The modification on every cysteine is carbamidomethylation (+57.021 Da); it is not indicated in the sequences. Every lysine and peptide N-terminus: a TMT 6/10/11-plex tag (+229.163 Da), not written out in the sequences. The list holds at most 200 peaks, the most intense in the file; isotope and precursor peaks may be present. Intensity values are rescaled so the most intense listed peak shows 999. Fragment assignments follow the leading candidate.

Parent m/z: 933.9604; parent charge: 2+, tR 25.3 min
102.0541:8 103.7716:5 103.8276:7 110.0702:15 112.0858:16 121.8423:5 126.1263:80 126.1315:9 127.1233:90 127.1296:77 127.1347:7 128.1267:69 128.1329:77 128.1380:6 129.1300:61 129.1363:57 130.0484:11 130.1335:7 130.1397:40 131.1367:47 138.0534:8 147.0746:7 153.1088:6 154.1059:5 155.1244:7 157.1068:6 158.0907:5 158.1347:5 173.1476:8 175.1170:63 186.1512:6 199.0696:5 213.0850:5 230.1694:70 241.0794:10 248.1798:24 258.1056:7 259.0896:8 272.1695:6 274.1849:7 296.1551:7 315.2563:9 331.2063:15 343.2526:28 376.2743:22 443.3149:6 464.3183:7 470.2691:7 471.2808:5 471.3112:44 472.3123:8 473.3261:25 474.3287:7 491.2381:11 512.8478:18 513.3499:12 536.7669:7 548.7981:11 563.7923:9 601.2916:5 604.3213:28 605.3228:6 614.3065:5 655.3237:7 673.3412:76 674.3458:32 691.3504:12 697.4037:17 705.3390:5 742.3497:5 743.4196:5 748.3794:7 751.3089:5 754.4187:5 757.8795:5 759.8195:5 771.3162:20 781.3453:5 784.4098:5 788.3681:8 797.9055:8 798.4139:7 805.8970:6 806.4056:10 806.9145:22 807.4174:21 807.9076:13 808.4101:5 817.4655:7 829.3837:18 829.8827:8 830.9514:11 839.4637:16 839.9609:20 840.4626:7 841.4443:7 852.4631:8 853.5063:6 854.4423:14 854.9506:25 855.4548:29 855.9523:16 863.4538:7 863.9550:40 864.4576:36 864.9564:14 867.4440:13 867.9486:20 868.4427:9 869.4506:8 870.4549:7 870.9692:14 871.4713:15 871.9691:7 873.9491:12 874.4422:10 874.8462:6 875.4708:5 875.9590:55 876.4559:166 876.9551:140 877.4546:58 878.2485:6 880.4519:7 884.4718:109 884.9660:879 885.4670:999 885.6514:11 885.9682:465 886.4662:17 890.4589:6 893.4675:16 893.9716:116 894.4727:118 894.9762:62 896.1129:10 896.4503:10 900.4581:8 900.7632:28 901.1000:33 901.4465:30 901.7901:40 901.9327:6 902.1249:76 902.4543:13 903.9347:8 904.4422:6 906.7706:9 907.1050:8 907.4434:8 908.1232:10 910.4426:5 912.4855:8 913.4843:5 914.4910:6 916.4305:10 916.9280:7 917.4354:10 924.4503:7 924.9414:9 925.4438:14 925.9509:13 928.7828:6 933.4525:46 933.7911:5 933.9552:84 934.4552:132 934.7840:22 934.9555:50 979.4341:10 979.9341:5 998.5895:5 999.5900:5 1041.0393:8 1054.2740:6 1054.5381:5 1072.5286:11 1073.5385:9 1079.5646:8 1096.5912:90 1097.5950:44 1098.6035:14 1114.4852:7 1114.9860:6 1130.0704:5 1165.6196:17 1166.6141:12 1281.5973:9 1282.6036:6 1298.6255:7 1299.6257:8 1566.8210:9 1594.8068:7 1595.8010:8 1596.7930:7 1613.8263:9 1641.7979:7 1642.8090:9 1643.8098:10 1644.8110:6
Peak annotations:
- 175.12: y1
- 274.18: y2
- 331.21: y3
- 491.24: y4
- 604.32: y5
- 771.32: y6
- 343.25: b1
- 471.31: b2
- 697.40: b4
- 853.51: b5
- 1096.59: b7
- 548.80: b7^2
- 157.11: y1-H2O
- 158.09: y1-NH3
- 673.34: y6-H3PO4
- 788.37: y7-H3PO4
- 916.43: y8-H3PO4
- 1072.53: y9-H3PO4
- 536.77: y9-H3PO4^2
- 601.29: y10-H3PO4^2
- 1298.63: y11-H3PO4
- 1079.56: b7-NH3
- 1165.62: b8-H3PO4
- 748.38: b11-H3PO4^2
- 1594.81: b12-H3PO4
- 797.91: b12-H3PO4^2
- 315.26: a1
- 443.31: a2
- 884.97: prec-H3PO4^2
- 924.94: prec-H2O^2
- 925.44: prec-NH3^2
- 933.96: prec^2
- 102.05: imm(E)
- 112.09: imm(R-NH3)
- 230.17: cleaved tag
- 126.13: reporter ion
- 126.13: reporter ion
- 127.12: reporter ion
- 127.13: reporter ion
- 127.13: reporter ion
- 128.13: reporter ion
- 128.13: reporter ion
- 128.14: reporter ion
- 129.13: reporter ion
- 129.14: reporter ion
- 130.13: reporter ion
- 130.14: reporter ion
- 131.14: reporter ion
- 472.31: b2+i
- 605.32: y5+i
- 674.35: y6-H3PO4+i
- 798.41: b12-H3PO4^2+i
- 885.47: prec-H3PO4^2+i
- 885.97: prec-H3PO4^2+2i
- 886.47: prec-H3PO4^2+3i
- 917.44: y8-H3PO4+i
- 925.95: prec-NH3^2+i
- 934.46: prec^2+i
- 934.96: prec^2+2i
- 1073.54: y9-H3PO4+i
- 1097.60: b7+i
- 1098.60: b7+2i
- 1166.61: b8-H3PO4+i
- 1299.63: y11-H3PO4+i
- 1595.80: b12-H3PO4+i
- 1596.79: b12-H3PO4+2i
Peptide: LQPERQDS[+79.9663]LCGVR 99%
Error: +2.2 ppm
Explained intensity: 64%
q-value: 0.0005
Stretches of unproven order: P3-E4, Q6-D7

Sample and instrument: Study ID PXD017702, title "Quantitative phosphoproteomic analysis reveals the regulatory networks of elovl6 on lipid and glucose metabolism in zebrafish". The material is from Danio rerio. Liver lysis in 8 M urea, trypsin digestion, TMT labelling and pooling, high-pH reverse-phase fractionation into 6 fractions, IMAC phosphopeptide enrichment; nanoLC (EASY-nLC 1000) Q Exactive Plus DDA, HCD. Sample conditions: material: liver; extract: IMAC phosphopeptide enrichment; tmt mix: wild type and elovl6 knockout livers. Protease: trypsin. The spectra come from Q Exactive Plus, and fragmentation was by HCD.